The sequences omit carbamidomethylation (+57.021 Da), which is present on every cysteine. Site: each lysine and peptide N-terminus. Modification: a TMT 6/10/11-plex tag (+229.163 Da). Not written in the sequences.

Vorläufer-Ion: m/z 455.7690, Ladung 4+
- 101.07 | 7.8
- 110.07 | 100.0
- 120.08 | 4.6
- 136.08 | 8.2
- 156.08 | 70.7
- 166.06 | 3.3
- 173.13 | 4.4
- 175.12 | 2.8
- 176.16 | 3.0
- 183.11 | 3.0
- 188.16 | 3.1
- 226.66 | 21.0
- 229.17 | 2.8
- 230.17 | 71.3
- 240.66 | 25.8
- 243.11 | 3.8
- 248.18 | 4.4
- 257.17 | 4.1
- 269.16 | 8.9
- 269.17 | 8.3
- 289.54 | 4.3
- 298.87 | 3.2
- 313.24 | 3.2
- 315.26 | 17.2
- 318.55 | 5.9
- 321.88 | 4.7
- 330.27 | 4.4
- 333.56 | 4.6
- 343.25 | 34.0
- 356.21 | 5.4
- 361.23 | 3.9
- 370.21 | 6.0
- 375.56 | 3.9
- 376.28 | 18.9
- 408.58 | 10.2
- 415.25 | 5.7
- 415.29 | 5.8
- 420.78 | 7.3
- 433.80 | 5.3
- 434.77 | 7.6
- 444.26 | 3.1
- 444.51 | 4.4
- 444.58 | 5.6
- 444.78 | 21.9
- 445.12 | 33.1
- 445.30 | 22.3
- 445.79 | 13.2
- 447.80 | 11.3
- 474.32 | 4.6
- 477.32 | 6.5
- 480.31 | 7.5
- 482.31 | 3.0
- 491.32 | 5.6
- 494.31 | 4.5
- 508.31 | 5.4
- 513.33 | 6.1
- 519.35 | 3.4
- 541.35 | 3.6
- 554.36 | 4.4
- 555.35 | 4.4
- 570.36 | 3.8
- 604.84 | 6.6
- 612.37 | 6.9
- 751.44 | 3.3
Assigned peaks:
156.08  y1
269.16  y2
370.21  y3
343.25  b1
480.31  b2
240.66  b2(2+)
269.17  b3(2+)
447.80  b4(2+)
298.87  b4(3+)
491.32  b5(2+)
555.35  b6(2+)
612.37  b7(2+)
408.58  b7(3+)
482.31  b5-H2O(2+)
315.26  a1
243.11  internal QN
415.29  internal GK
445.30  internal KS
101.07  immonium Q
110.07  immonium H
230.17  tag ion
Best candidate: IHGKSQNQVTIH, probability 0.99
Modified residues: only the fixed ones; Chemical formula: C74[13C]8H136N22[15N]2O22; Precursor error: -0.1 ppm; Intensity explained: 61%; Backbone bonds with an ion: 10 of 11; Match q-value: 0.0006; Protein match: Semenogelin-2 (SEMG2, Q02383); Organism: Homo sapiens; Precursor neutral mass: 1819.047 Da; Termini: one end was not made by the enzyme; Stretches of unproven order: Q8-V9

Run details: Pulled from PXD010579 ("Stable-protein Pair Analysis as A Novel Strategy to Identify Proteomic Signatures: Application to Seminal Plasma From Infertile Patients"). The sample analysed here came from Homo sapiens. Sample conditions: material: seminal plasma. The protease here was trypsin. The fragmentation method was HCD, and the measurements were made on LTQ Orbitrap Velos.